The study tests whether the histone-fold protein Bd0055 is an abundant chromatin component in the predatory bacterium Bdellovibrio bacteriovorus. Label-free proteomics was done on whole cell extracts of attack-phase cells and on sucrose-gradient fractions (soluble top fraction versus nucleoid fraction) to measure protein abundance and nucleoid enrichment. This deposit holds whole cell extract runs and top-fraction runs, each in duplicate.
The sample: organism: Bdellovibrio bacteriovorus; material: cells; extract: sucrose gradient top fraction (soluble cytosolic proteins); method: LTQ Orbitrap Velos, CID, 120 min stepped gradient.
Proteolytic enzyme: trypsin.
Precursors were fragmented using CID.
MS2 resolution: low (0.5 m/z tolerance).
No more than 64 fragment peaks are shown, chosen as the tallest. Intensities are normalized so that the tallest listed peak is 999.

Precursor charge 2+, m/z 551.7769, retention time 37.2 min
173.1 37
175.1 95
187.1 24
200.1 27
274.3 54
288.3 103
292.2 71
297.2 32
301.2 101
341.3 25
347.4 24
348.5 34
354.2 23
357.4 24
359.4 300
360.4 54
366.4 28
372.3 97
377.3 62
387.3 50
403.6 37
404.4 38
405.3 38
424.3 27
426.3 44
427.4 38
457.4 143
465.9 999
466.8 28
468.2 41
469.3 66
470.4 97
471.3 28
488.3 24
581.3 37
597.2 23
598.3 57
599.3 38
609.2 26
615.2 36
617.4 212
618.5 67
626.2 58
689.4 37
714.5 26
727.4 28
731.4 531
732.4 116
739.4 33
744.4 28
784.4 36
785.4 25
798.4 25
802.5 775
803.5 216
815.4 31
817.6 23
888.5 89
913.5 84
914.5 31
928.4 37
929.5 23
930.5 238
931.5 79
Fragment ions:
- y1, 175.1
- y2, 288.3
- y3, 359.4
- y4, 488.3
- y5, 617.4
- y6, 731.4
- y7, 802.5
- y8, 930.5
- y8 2+, 465.9
- b2, 173.1
- b3, 301.2
- b4, 372.3
- b6, 615.2
- b7, 744.4
- b8, 815.4
- b9, 928.4
- y3-H2O, 341.3
- y4-H2O, 470.4
- y6-NH3, 714.5
- y7-H2O, 784.4
- y8-NH3, 913.5
- b4-H2O, 354.2
- b5-H2O, 468.2
- b5-NH3, 469.3
- b6-H2O, 597.2
- b6-NH3, 598.3
- b7-NH3, 727.4
- b8-NH3, 798.4
- y3 iso1, 360.4
- y5 iso1, 618.5
- y6 iso1, 732.4
- y7 iso1, 803.5
- y8-NH3 iso1, 914.5
- b9 iso1, 929.5
- y8 iso1, 931.5
Top hit: TAQANEEALR
Estimated confidence: almost certain, 99%
Mods: none | Molecular formula: C44H75N15O18 | Theoretical neutral mass: 1101.5415 Da | Matched intensity: 80% | Bonds covered: 8 of 9 | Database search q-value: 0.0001